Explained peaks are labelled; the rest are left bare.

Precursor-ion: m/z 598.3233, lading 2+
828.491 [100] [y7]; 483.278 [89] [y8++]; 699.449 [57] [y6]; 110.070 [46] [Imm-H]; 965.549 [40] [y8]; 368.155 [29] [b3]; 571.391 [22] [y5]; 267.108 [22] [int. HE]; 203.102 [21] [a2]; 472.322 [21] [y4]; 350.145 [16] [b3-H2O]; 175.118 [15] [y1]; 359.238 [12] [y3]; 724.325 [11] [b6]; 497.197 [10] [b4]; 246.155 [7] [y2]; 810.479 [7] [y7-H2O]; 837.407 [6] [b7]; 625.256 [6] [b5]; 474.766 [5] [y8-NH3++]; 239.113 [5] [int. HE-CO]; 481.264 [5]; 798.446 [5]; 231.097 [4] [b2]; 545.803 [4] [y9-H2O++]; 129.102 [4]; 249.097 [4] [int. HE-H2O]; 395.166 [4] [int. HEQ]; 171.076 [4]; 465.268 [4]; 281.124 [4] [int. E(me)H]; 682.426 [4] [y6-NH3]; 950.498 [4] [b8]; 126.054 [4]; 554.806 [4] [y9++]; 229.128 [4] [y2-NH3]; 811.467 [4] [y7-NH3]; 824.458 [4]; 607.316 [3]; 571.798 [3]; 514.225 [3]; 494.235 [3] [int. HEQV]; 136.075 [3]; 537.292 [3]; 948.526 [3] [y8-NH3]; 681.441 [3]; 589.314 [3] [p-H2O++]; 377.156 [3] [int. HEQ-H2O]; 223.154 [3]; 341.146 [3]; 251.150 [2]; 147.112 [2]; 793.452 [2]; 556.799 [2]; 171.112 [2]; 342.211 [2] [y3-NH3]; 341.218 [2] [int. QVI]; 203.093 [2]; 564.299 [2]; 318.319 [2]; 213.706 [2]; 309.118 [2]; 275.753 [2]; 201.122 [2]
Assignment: SE(me)HEQVILAR - very likely, 90%
Modified residues: methylation on E2
Explained intensity: 88%
Bond coverage: 9 of 9
Order not shown by the fragments: none

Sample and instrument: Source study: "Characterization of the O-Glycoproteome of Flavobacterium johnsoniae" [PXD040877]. In terms of species, the sample is from Flavobacterium johnsoniae UW101. Recorded for this sample: strain: UW101; extract: SDS-PAGE gel bands, trypsin digest. The proteins were cleaved with trypsin. Data acquired on Orbitrap Fusion Lumos.